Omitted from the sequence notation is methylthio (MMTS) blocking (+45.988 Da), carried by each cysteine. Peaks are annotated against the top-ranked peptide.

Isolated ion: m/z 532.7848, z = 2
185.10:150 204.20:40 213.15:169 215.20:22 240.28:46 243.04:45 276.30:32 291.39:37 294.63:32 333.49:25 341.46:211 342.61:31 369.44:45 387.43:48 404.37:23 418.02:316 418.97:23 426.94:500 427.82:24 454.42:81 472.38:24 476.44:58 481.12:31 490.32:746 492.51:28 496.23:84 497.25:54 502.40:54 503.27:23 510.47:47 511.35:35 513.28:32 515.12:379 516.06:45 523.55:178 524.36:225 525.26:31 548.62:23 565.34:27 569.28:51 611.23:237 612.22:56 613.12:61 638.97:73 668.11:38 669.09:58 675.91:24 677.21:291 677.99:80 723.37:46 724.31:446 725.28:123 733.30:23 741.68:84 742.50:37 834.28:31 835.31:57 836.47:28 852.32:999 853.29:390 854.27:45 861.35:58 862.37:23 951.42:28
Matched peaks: 204.20: y2 +GK; 496.23: y4 +YE; 611.23: y5 +D; 724.31: y6 +L; 852.32: y7 +Q; 426.94: y7++; 951.42: y8 +V; 213.15: b2 +LV; 454.42: b4 +QL; 569.28: b5 +D; 861.35: b7 +YE; 834.28: y7-H2O; 835.31: y7-NH3; 185.10: a2; 523.55: parent-H2O++; 612.22: y5 isotope; 725.28: y6 isotope; 836.47: y7-NH3 isotope; 853.29: y7 isotope; 862.37: b7 isotope
Top candidate: LVQLDYEGK, high
Formula: C48H77N11O16 | Monoisotopic mass: 1063.5550 Da | Cleavages seen: 6 of 8 | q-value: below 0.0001 | Order not fixed by the main ion series: Y6-E7, G8-K9

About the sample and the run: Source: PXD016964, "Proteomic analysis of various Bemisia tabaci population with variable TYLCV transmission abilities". The sample material stems from Bemisia tabaci. Recorded for this sample: material: whole adult insects; medium: cotton seedlings. Proteolysis was carried out with trypsin. Spectra were acquired on LTQ Orbitrap Velos. Fragments were measured at unit resolution, so match them within 0.5 m/z.